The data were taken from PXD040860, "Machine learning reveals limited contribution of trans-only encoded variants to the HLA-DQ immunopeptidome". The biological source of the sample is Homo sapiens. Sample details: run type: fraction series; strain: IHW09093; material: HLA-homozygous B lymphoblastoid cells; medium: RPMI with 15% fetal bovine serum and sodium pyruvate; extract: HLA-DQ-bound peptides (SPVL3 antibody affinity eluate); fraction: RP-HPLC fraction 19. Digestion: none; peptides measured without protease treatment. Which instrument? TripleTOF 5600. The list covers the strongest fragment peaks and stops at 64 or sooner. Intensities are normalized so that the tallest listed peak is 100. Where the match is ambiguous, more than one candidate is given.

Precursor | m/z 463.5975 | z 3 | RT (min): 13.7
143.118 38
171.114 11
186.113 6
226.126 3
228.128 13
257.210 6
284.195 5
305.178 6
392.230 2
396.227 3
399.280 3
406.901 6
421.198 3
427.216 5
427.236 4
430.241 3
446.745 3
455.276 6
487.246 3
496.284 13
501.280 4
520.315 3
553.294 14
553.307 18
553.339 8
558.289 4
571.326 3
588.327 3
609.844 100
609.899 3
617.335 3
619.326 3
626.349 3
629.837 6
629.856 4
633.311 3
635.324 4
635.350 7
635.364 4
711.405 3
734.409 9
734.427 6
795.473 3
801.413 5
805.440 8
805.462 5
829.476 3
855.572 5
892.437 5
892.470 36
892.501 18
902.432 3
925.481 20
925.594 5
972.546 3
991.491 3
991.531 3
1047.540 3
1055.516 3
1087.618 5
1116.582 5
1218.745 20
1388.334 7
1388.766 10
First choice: GILNVSAVDKSTGK, very strong, 99%
PTMs: none
Formula: C59H105N17O21
Precursor mass error: +2.6 ppm
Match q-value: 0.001
Protein match: Heat shock cognate 71 kDa protein (HSPA8, P11142)
Location: 484-497
Neutral mass: 1387.771 Da
Fragment annotation:
143.118: a2
171.114: b2
284.195: b3
305.178: y3
446.745: y9++
496.284: y10++
520.315: y5
553.294: y11++
609.844: y12++
617.335: y6-H2O
635.324: y6
734.409: y7
805.440: y8
892.470: y9
991.531: y10
1388.766: parent